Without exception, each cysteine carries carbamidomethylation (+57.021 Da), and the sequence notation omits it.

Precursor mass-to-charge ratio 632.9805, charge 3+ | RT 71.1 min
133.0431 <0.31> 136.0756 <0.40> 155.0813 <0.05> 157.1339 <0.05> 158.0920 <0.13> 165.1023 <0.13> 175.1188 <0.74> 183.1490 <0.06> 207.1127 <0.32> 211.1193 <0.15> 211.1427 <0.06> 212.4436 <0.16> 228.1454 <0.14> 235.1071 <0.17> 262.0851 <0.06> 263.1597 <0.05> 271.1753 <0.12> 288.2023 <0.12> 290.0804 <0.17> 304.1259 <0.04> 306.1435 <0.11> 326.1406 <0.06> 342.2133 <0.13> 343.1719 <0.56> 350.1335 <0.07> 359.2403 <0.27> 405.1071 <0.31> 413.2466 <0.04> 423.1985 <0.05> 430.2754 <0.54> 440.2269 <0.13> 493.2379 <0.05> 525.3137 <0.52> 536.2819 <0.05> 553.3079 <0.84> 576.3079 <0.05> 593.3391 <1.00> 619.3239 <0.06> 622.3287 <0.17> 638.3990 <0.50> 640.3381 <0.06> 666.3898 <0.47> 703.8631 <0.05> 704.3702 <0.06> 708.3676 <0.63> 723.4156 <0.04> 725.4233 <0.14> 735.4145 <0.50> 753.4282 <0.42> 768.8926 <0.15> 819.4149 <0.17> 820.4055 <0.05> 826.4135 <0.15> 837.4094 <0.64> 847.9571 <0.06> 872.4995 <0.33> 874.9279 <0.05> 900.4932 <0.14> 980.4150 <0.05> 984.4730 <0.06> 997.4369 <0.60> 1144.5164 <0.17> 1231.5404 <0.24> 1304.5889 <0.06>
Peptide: ARDPLISFCEDYAALR
Match confidence: 50%
Not ruled out: ARDPLLSFCEDYAALR [50%]
Leucine and isoleucine cannot be told apart here.
Measured neutral mass: 1895.920 Da
Fragment ions, assuming the first: 133.04 [Imm-C(cam)]; 136.08 [Imm-Y]; 158.09 [y1-NH3]; 175.12 [y1]; 183.15 [PL-CO internal]; 207.11 [SF-CO internal]; 211.12 [b2-NH3]; 211.14 [PL internal]; 228.15 [b2]; 235.11 [SF internal]; 262.09 [CE-CO internal]; 271.18 [y2-NH3]; 288.20 [y2]; 290.08 [CE internal]; 306.14 [YAA internal]; 342.21 [y3-NH3]; 343.17 [b3]; 350.13 [DYA internal]; 359.24 [y3]; 405.11 [CED internal]; 413.25 [y4-NH3]; 423.20 [b4-NH3]; 430.28 [y4]; 440.23 [b4]; 525.31 [a5]; 536.28 [b5-NH3]; 553.31 [b5]; 576.31 [y5-NH3]; 593.34 [y5]; 638.40 [a6]; 666.39 [b6]; 708.37 [y6]; 735.41 [b7-H2O]; 753.43 [b7]; 837.41 [y7]; 872.50 [a8]; 900.49 [b8]; 980.42 [y8-NH3]; 997.44 [y8]; 1144.52 [y9]; 1231.54 [y10]; 1304.59 [b11]

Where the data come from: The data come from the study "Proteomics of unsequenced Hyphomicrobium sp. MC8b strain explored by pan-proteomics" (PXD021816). The sample was obtained from Hyphomicrobium sp. MC8b. Recorded for this sample: strain: MC8b; material: cells; medium: mineral minimal medium; time: exponential phase; genome: PRJEB40967. Proteolysis: trypsin. What were the spectra measured on? Q Exactive HF.